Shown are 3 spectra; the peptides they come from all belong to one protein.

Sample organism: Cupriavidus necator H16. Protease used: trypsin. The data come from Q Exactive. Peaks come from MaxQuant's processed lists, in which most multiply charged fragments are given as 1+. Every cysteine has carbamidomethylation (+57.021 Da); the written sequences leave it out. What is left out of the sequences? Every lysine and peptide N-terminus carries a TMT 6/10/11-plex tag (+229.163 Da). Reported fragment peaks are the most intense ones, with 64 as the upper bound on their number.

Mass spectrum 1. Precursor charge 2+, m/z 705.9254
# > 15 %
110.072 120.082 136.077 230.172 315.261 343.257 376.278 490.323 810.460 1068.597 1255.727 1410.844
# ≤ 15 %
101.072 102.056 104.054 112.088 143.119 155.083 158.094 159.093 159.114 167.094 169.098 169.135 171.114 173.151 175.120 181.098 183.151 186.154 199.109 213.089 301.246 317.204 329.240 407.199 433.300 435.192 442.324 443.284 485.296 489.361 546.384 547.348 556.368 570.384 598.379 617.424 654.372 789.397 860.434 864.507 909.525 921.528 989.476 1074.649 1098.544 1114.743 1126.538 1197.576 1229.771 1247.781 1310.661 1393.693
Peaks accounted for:
m/z 230.172: whole tag
m/z 1410.844: p
m/z 490.323: b2
m/z 343.257: b1
m/z 315.261: a1
m/z 120.082: imm F
m/z 136.077: imm Y
m/z 1068.597: y7
m/z 921.528: y6
m/z 1229.771: b7
m/z 864.507: y5
m/z 547.348: b3
m/z 654.372: y3
m/z 1114.743: b6
Interpretation: IFGPIKDY - 99%

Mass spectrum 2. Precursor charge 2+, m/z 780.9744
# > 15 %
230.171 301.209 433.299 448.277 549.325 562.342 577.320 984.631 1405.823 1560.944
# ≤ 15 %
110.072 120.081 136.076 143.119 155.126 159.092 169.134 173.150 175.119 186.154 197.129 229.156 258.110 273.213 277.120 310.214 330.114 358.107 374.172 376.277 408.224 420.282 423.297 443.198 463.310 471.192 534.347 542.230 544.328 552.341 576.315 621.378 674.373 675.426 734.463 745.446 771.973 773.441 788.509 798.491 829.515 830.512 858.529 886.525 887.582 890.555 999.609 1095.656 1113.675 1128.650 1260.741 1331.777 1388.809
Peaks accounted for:
m/z 1560.944: p
m/z 230.171: whole tag
m/z 577.320: b3
m/z 984.631: y7
m/z 301.209: b1
m/z 433.299: y2
m/z 448.277: b2
m/z 562.342: y3
m/z 549.325: a3
m/z 675.426: y4
m/z 886.525: b6
m/z 273.213: a1
m/z 773.441: b5
m/z 788.509: y5
m/z 376.277: y1
m/z 999.609: b7
m/z 420.282: a2
m/z 1260.741: y9
m/z 1128.650: b8
m/z 197.129: internal-PV
m/z 745.446: a5
m/z 310.214: internal-PVL
m/z 674.373: b4
m/z 1113.675: y8
m/z 120.081: imm F
m/z 169.134: internal-PV-28
m/z 858.529: a6
m/z 771.973: p-18^2
m/z 887.582: y6
m/z 423.297: internal-PVLI
m/z 552.341: internal-PVLIE
m/z 544.328: y3-18
m/z 277.120: internal-FE
m/z 374.172: internal-FEP
m/z 1095.656: y8-18
Interpretation: AFEPVLIEGK - 99%

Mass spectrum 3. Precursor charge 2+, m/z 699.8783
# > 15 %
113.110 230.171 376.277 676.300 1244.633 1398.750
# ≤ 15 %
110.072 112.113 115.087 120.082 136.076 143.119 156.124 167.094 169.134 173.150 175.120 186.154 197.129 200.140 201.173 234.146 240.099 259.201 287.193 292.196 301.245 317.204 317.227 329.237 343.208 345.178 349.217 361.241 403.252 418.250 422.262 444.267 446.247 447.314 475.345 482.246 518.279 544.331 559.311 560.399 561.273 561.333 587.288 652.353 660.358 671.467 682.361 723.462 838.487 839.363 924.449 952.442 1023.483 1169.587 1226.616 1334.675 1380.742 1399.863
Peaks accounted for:
m/z 1398.750: p
m/z 230.171: whole tag
m/z 676.300: b4
m/z 376.277: y1
m/z 723.462: y4
m/z 447.314: y2
m/z 561.273: b3
m/z 839.363: b5
m/z 136.076: imm Y
m/z 952.442: b6
m/z 838.487: y5
m/z 1023.483: b7
m/z 560.399: y3
m/z 446.247: b2
m/z 317.204: b1
m/z 418.250: a2
m/z 924.449: a6
Interpretation: SEDDYLAK - 99%

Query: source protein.
DNA-directed RNA polymerase subunit beta' (rpoC, Q0K607).

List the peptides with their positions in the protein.
IFGPIKDY (61-68), SEDDYLAK (161-168), AFEPVLIEGK (437-446).

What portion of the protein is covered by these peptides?
26 out of 1415 residues (2%).